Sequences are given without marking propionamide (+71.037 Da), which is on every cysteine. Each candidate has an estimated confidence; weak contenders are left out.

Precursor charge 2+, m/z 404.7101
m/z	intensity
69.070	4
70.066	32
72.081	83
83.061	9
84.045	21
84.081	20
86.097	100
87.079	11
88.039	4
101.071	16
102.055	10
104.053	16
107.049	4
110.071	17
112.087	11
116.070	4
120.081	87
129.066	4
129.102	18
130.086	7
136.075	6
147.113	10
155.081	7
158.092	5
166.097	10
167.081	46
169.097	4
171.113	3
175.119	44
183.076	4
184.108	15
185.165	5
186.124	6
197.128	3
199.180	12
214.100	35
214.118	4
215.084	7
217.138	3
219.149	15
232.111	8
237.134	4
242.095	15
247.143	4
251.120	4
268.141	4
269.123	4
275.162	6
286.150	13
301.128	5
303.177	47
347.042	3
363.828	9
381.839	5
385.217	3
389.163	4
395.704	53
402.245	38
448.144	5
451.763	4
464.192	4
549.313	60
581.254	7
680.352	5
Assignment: QMFGVAR (45%); else QFMGVAR (30%)
Observed mass: 807.406 Da
Annotated peaks for the leading candidate:
ion	m/z
imm. F	120.081
imm. V	72.081
y5	549.313
precursor-H2O^2	395.704
y1	175.119
y4	402.245
imm. Q-NH3	84.045
a1	101.071
imm. M	104.053
b2-H2O	242.095
imm. R-NH3	112.087
a2	232.111
y5^2	275.162
y6	680.352
y1-NH3	158.092
b3-H2O	389.163
b4	464.192
int(VA)	171.113
y4-NH3	385.217

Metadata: The origin of the sample is Homo sapiens. The proteins were cleaved with trypsin. The spectra come from Q Exactive HF, and fragmentation was by HCD.